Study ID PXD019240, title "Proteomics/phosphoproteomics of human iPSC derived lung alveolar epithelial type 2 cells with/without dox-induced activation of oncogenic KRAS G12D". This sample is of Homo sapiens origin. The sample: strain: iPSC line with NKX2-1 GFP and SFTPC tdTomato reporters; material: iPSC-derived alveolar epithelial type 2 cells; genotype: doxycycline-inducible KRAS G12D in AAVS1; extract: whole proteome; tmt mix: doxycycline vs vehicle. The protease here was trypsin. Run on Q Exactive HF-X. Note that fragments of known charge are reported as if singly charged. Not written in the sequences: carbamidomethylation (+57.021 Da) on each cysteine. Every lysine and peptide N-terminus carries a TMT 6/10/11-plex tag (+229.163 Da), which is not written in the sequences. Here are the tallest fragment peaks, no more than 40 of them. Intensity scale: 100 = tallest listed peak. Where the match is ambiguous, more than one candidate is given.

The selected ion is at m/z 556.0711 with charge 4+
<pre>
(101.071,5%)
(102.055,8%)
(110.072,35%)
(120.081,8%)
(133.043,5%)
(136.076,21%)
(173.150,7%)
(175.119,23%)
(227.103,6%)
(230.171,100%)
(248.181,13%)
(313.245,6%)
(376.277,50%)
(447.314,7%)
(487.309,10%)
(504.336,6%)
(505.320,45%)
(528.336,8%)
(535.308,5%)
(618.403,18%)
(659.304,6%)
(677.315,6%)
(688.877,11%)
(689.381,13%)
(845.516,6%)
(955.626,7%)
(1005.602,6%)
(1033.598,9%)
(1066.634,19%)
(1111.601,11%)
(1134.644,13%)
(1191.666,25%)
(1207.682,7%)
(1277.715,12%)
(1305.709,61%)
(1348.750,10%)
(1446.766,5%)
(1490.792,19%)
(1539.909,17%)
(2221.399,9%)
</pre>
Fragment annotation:
102.055: imm E
230.171: whole tag
376.277: y1
487.309: y2-H2O
505.320: y2
618.403: y3
688.877: b9++
689.381: b9++ isotope
845.516: b3
1005.602: a5
1033.598: b5
1134.644: b6
1191.666: b7
1277.715: a8
1305.709: b8
1490.792: b10
Peptide: KEESTTGNANLLEK [confident]
PTMs: only the fixed ones; Chemical formula: C87[13C]12H168N21[15N]3O32; Calculated mass: 2220.2570 Da; Mass error: -0.8 ppm; Share of listed intensity explained: 62%; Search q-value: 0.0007; Protein: Nucleolar protein 8 (NOL8, Q76FK4); Taxon: Homo sapiens; Residues the ladder does not order: K1-E3, S4-T5